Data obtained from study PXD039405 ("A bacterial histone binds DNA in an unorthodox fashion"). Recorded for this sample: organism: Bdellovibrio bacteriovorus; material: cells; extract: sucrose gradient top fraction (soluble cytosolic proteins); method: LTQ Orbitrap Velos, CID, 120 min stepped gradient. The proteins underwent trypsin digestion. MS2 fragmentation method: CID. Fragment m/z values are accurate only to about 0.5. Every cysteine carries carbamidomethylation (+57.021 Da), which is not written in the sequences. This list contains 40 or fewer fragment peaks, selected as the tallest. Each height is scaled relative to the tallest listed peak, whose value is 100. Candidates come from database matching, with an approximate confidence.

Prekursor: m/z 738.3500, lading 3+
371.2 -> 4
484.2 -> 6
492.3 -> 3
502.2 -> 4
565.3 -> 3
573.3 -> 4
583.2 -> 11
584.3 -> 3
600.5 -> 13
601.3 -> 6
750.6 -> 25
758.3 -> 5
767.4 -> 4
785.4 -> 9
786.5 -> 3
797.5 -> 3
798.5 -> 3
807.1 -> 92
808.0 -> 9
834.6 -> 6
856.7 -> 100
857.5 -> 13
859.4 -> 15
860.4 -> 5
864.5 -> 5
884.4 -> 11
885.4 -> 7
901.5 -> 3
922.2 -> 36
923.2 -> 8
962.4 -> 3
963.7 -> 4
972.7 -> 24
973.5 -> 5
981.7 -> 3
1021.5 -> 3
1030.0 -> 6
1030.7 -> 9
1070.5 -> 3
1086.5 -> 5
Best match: GPDTMVIAGGDLNITHEEESK
Certainty: confident, 99%
Mods: none | Chemical formula: C92H149N25O36S | Calculated monoisotopic mass: 2212.0318 Da | Precursor mass error: -1.6 ppm | Intensity explained: 75% | Bond coverage: 12 of 20 | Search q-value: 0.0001 | From protein: Endonuclease/exonuclease/phosphatase domain-containing protein (B9G79_07425, A0A1Z3N7I2) | Precursor neutral mass: 2212.028 Da | Order not shown by the fragments: G1-P2, G9-D11, N13-I14, H16-E17, E18-K21
Explained peaks: b4 = 371.2, b5-18 = 484.2, y4 = 492.3, b5 = 502.2, a6 = 573.3, y10(2+) = 600.5, y14(2+) = 750.6, y6 = 758.3, b8-18 = 767.4, b8 = 785.4, b8 13C = 786.5, y15(2+) = 807.1, y16(2+) = 856.7, y7 = 859.4, y7 13C = 860.4, y17(2+) = 922.2, y18(2+) = 972.7, y19(2+) = 1030.0, y9 = 1086.5